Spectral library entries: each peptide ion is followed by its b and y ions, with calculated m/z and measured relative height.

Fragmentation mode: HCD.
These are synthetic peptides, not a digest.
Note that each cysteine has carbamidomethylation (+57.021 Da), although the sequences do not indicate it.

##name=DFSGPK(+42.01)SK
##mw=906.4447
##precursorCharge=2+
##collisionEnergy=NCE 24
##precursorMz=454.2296
147.113: 2 y1
234.145: 3 y2
251.155: 3 y4++
263.103: 27 b2
279.666: 1 y5++
323.182: 6 y6++
350.135: 5 b3
396.716: 3 y7++
404.250: 1 y3
501.303: 15 y4
558.325: 27 y5
645.357: 100 y6

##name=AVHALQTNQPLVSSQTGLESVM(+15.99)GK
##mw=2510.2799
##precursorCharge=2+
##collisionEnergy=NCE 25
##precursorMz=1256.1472
963.501: 100 b9
1239.589: 67 y12
1272.706: 33 b12
1548.794: 33 y15

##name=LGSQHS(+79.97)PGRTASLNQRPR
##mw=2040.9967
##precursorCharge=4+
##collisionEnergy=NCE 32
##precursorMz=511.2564
171.113: 12 b2
175.119: 2 y1
258.145: 2 b3
272.172: 4 y2
278.669: 1 y4++
386.203: 2 b4
392.233: 1 y6++
400.230: 3 y10+++
419.237: 2 y11+++
451.588: 100 y12+++
471.267: 3 y8++
500.722: 3 b9++
507.254: 14 y13+++
521.791: 12 y9++
523.262: 2 b5
552.941: 10 y14+++
595.627: 2 y15+++
599.842: 1 y10++
624.638: 9 y16+++
643.645: 18 y17+++
676.879: 10 y12++
690.261: 2 b6
760.378: 4 y13++

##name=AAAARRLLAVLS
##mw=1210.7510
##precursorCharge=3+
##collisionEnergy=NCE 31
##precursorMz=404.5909
106.050: 37 y1
143.081: 3 b2
219.134: 9 y2
299.183: 4 b6++
412.267: 7 b8++
447.785: 75 b9++
497.319: 100 b10++
535.346: 5 y10++
553.861: 25 b11++
570.864: 3 y11++
894.563: 3 b9
993.632: 3 b10

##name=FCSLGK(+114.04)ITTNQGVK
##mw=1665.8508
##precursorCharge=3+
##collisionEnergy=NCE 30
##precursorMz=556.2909
147.113: 9 y1
246.181: 2 y2
303.203: 8 y3
308.106: 30 b2
323.680: 1 y6++
374.203: 2 y7++
395.138: 11 b3
404.195: 5 b6++
430.745: 1 y8++
431.261: 5 y4
460.737: 1 b7++
508.222: 4 b4
511.260: 2 b8++
545.304: 16 y5
551.814: 8 y9++
565.244: 3 b5
580.325: 15 y10++
636.867: 5 y11++
646.352: 40 y6
680.383: 13 y12++
747.400: 100 y7
760.398: 12 y13++
807.382: 15 b6
860.484: 41 y8
1102.621: 2 y9
1159.643: 5 y10

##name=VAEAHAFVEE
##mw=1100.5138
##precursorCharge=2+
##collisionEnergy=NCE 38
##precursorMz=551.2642
148.060: 100 y1
171.113: 30 b2
254.629: 3 b5++
277.103: 9 y2
290.148: 8 b6++
300.155: 8 b3
363.682: 3 b7++
371.193: 4 b4
376.171: 2 y3
508.251: 33 b5
579.289: 75 b6
726.357: 68 b7
731.336: 2 y6
802.373: 1 y7
825.425: 16 b8
931.416: 1 y8
954.468: 3 b9
1002.453: 3 y9

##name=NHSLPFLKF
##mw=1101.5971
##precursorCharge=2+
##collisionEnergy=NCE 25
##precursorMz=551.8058
166.086: 70 y1
252.109: 63 b2
294.181: 58 y2
339.141: 18 b3
405.219: 4 b7++
407.265: 11 y3
452.225: 30 b4
469.266: 13 b8++
494.784: 28 y8++
651.386: 39 y5
696.346: 38 b6
764.471: 18 y6
809.430: 100 b7
851.503: 58 y7

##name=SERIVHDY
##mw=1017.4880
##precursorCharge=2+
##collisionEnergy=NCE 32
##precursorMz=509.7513
182.081: 11 y1
217.082: 3 b2
297.108: 24 y2
361.701: 56 b6++
373.183: 10 b3
401.714: 3 y6++
419.214: 100 b7++
434.167: 19 y3
486.267: 10 b4
533.235: 3 y4
585.336: 75 b5
646.320: 2 y5
722.394: 35 b6
802.421: 2 y6
837.421: 7 b7

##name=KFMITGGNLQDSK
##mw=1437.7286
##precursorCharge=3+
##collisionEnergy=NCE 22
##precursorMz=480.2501
147.113: 6 y1
234.145: 30 y2
239.119: 4 y4++
276.171: 3 b2
295.661: 18 y5++
311.175: 19 b5++
339.686: 1 b6++
349.172: 34 y3
352.682: 13 y6++
368.197: 5 b7++
381.193: 7 y7++
407.211: 27 b3
409.704: 12 y8++
425.218: 7 b8++
460.228: 30 y9++
477.230: 87 y4
481.760: 11 b9++
516.770: 5 y10++
520.295: 100 b4
590.314: 55 y5
621.343: 30 b5
678.364: 18 b6
704.357: 23 y6
735.386: 29 b7
761.379: 18 y7
818.400: 51 y8
849.429: 66 b8
919.448: 8 y9
962.513: 7 b9

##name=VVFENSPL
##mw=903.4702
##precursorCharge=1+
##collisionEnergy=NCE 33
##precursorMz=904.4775
199.144: 46 b2
229.155: 100 y2
316.187: 17 y3
346.213: 27 b3
430.230: 2 y4
475.255: 18 b4
589.298: 6 b5
676.330: 19 b6
706.341: 3 y6

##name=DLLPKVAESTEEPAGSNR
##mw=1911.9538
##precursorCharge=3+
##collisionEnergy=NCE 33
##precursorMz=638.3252
175.119: 3 y1
229.118: 33 b2
289.162: 2 y2
301.156: 40 y6++
342.202: 7 b3
376.194: 3 y3
433.215: 22 y4
504.252: 24 y5
601.305: 100 y6
666.419: 4 b6
730.348: 14 y7
737.456: 2 b7
786.387: 5 y15++
859.390: 8 y8
866.498: 3 b8
960.438: 2 y9
1047.470: 2 y10
1054.578: 2 b10
1183.620: 2 b11
1247.550: 2 y12
1312.663: 3 b12
1346.618: 1 y13